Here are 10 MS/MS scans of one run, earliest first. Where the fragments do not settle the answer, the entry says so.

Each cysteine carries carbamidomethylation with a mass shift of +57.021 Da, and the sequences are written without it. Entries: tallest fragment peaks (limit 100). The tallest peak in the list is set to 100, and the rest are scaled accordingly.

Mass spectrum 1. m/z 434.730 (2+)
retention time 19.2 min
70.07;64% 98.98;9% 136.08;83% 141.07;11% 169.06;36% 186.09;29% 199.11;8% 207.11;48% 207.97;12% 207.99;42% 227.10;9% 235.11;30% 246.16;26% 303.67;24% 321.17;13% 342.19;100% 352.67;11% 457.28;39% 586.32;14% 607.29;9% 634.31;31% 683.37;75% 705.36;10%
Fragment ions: y5 = 457.28, y6 +E = 586.32, y7 +P = 683.37, y7^2 = 342.19, b2 +AN = 186.09, b2-NH3 = 169.06, internal-PE-CO = 199.11, internal-PE = 227.10, immonium P = 70.07
Proposed peptides:
1. ANPEGPGVK (90%)
Bond coverage: 3 of 8

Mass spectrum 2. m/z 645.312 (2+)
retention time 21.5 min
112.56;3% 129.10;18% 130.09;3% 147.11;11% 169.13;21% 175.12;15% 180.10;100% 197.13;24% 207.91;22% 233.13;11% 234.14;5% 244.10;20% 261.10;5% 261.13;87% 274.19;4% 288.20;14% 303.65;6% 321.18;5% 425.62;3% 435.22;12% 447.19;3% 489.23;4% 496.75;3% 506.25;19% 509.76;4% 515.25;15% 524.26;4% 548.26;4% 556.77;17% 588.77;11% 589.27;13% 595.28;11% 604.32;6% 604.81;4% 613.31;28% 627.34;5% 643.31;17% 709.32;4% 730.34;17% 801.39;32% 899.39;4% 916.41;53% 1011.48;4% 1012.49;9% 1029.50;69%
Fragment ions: y1 +K = 147.11, y2 +S = 234.14, y3 +S = 321.18, y4 +N = 435.22, y5 +A = 506.25, y6 +H = 643.31, y7 +S = 730.34, y8 +A = 801.39, y9 +D = 916.41, y10 +I = 1029.50, y10^2 = 515.25, y11^2 +M[Oxidation] = 588.77, b2 +LM[Oxidation] = 261.13, b4 +ID = 489.23, y1-H2O = 129.10, y1-NH3 = 130.09, y9-NH3 = 899.39, y10-H2O = 1011.48, y11-CH4SO^2 = 556.77, b2-CH4SO = 197.13, a2 = 233.13, precursor-CH4SO^2 = 613.31, internal-M[Oxidation]IDA = 447.19, y11^2 iso1 = 589.27
Proposed peptides:
1. LM[Oxidation]IDASHANSSK (99%)
Bond coverage: 11 of 11

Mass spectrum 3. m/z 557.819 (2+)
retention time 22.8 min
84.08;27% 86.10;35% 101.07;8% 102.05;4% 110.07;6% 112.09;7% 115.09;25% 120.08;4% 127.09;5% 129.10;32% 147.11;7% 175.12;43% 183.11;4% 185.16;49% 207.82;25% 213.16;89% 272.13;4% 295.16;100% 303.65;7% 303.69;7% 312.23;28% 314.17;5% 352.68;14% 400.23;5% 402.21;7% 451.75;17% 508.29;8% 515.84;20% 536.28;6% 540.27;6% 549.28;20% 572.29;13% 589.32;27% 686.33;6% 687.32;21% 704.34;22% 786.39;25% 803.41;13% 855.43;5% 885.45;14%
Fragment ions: y1 +R = 175.12, y6 = 589.32, y6^2 = 295.16, y7 +D = 704.34, y7^2 = 352.68, y8 +V = 803.41, y8^2 = 402.21, y9^2 +V = 451.75, y10^2 +L = 508.29, b2 +VL = 213.16, b3 +V = 312.23, y6-NH3 = 572.29, y7-H2O = 686.33, y7-NH3 = 687.32, y8-NH3 = 786.39, y9-NH3 = 885.45, a2 = 185.16, internal-VDG = 272.13, internal-VVD = 314.17, immonium L/I = 86.10, immonium R-NH3 = 112.09
Proposed peptides:
1. VLVVDGGGSRR (99%)
Bond coverage: 6 of 10

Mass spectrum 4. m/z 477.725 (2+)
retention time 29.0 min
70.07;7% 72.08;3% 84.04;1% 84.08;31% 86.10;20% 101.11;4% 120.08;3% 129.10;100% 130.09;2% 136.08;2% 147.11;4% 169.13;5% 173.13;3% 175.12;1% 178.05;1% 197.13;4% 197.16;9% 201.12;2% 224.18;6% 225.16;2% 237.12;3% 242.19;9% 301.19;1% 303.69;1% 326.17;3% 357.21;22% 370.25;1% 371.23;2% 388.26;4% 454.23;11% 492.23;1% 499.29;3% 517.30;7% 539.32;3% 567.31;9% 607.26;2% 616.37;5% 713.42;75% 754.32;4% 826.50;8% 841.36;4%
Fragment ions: y1 +K = 147.11, y4 +DET = 492.23, y5 +D = 607.26, y6 +F = 754.32, y7 +S = 841.36, b2 +LS = 201.12, y1-H2O = 129.10, y1-NH3 = 130.09, a2 = 173.13, immonium E-H2O = 84.04, immonium K-NH3 = 84.08, immonium L/I = 86.10, immonium K = 101.11, immonium F = 120.08
Proposed peptides:
1. LSFDDETK (90%)
Bond coverage: 5 of 7
Further peaks fit a co-eluting peptide: KLPVEQLK [z=2] - b2 = 242.19, y3 = 388.26, y4 = 517.30, y5 = 616.37, y6 = 713.42, y7 = 826.50

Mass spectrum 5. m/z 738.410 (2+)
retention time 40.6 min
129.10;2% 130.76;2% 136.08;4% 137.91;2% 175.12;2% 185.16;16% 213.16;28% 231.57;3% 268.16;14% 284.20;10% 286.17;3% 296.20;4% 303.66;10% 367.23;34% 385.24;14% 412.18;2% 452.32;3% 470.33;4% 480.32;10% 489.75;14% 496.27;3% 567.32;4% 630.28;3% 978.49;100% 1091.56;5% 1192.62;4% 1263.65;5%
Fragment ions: y4 = 496.27, y5 +A = 567.32, y9 = 978.49, y9^2 = 489.75, y10 +I = 1091.56, y11 +T = 1192.62, y12 +A = 1263.65, b2 +VL = 213.16, b3 +A = 284.20, b4 +T = 385.24, y1-H2O = 129.10, b4-H2O = 367.23, b5-H2O = 480.32, a2 = 185.16, internal-IPG = 268.16, internal-LAT = 286.17, internal-PGEQ = 412.18, internal-PGEQAF = 630.28
Proposed peptides:
1. VLATIPGEQAFTTK (65%)
2. VIATIPGEQAFTTK (25%)
The sequence fits with Ile and with Leu.

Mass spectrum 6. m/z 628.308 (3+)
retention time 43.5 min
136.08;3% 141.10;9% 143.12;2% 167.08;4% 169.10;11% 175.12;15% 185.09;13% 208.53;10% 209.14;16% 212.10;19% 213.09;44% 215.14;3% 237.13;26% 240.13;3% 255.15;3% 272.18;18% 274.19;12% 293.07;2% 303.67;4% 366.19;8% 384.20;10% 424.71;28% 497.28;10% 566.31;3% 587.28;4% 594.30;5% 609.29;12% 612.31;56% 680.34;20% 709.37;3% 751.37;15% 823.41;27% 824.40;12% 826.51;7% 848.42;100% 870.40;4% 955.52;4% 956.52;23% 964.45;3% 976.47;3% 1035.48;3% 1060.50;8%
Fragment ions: y1 +R = 175.12, y5 = 609.29, y6 +A = 680.34, y7 +A = 751.37, y8 +P = 848.42, y8^2 = 424.71, y10 +PD = 1060.50, b2 +HV = 237.13, b3 +F = 384.20, b4 +L = 497.28, b5 +D = 612.31, b6 +P = 709.37, b7 +N = 823.41, b9 +PD = 1035.48, b3-H2O = 366.19, b5-H2O = 594.30, a2 = 209.14, internal-PA-CO = 141.10, internal-PA = 169.10, internal-DP-CO = 185.09, internal-PN = 212.10, internal-DP = 213.09, internal-PAA = 240.13
Proposed peptides:
1. HVFLDPNPDPAASFAER (99%)
Bond coverage: 11 of 16

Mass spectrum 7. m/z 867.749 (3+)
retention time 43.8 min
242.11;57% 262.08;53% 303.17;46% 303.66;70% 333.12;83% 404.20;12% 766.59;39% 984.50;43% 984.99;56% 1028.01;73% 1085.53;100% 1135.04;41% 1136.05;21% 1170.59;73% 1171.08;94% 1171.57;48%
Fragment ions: y3 +AGR = 303.17, y19^2 = 984.50, y20^2 +S = 1028.01, y21^2 +D = 1085.53, y23^2 +AV = 1170.59, b2 +TC = 262.08, b3 +A = 333.12, y19^2 iso1 = 984.99
Proposed peptides:
1. TCAVDSGTTVQAFRGGVVDYVDAGR (90%)
Bond coverage: 6 of 24

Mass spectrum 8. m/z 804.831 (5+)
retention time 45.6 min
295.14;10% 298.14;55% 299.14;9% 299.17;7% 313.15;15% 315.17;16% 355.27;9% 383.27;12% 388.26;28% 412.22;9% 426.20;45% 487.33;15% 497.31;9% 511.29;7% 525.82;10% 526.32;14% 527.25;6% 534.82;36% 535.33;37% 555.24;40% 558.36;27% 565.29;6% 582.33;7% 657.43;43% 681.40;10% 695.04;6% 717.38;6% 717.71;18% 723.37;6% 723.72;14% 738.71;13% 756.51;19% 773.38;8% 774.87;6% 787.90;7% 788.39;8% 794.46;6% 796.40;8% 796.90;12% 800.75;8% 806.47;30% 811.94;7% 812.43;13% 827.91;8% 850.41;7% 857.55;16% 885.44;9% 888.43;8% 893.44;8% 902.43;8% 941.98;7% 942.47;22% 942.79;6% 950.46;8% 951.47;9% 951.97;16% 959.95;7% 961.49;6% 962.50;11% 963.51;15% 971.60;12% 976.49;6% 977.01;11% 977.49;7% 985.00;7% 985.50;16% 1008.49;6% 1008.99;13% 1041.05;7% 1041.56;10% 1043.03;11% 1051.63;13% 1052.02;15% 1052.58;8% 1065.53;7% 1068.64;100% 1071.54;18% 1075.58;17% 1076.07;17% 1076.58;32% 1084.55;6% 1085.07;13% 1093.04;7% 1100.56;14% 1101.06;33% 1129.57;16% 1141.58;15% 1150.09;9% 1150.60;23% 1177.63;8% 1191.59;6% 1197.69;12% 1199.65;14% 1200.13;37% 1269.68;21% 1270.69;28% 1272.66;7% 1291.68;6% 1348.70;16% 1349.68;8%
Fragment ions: y3 +LQK = 388.26, y4 +V = 487.33, y5 +A = 558.36, y6 +V = 657.43, y7 +V = 756.51, y8 +T = 857.55, y9 +N = 971.60, y10 +P = 1068.64, y10^2 = 534.82, y11 +E = 1197.69, y15^2 = 811.94, b4 = 383.27, b5 +N = 497.31, b12 = 1269.68, b19^2 = 1041.05, b20^2 +S = 1084.55, b20^3 = 723.37, b21^2 +M = 1150.09, y10-NH3 = 1051.63, y10-H2O^2 = 525.82, b20-NH3^2 = 1076.07, b21-NH3^2 = 1141.58, a4 = 355.27, internal-PNT-H2O = 295.14, internal-PAE = 298.14, internal-AIN = 299.17, internal-PNT = 313.15, internal-GEK = 315.17, internal-PNTV = 412.22, internal-PAEQ = 426.20, internal-PVGEK = 511.29, internal-PAEQE = 555.24, internal-PNTVVA = 582.33, y10^2 iso1 = 535.33, b19^2 iso1 = 1041.56, b12 iso1 = 1270.69
Proposed peptides:
1. VVAINPVGEKFDPHQHQAISMVPAEQEPNTVVAVLQK (90%)
Bond coverage: 16 of 36

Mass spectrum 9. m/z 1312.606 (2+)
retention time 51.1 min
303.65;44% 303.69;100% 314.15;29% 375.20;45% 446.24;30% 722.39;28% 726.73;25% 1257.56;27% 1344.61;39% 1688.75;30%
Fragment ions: y12 = 1344.61, y15 +SQE = 1688.75, b3 +FIN = 375.20, b4 +A = 446.24, internal-NAQ = 314.15
Proposed peptides:
1. FINAQFSQSQESAADDYSFDLLK (60%)

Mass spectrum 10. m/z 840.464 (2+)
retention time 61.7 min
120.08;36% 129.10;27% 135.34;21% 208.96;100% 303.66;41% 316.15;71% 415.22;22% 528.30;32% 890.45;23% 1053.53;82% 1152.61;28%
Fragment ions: y10 = 1152.61, b3 +VTD = 316.15, b4 +V = 415.22, b5 +L = 528.30, y1-H2O = 129.10, immonium F = 120.08
Proposed peptides:
1. VTDVLVSFDTETILK (90%)
Bond coverage: 3 of 14

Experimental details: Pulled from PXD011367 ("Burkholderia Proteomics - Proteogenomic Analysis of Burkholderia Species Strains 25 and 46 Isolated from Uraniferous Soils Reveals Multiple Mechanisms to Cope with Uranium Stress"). Sample species: Burkholderia sp. H5.7(2011). Two Burkholderia strains isolated from uranium-contaminated soil were grown in microcosms with or without uranyl nitrate to study how they cope with uranium stress. Cell proteomes from treated and untreated cultures at day 1, the time of maximum uranium depletion, were compared by label-free shotgun proteomics alongside genome sequencing. Sample conditions: strain: SRS-46; genome: SAMN08567954; material: cells; treatment: uranyl nitrate; dose: 1000 µM uranium; time: 1 day; medium: 4 M medium with 0.04% yeast extract. Proteolysis: trypsin. Instrument: Q Exactive.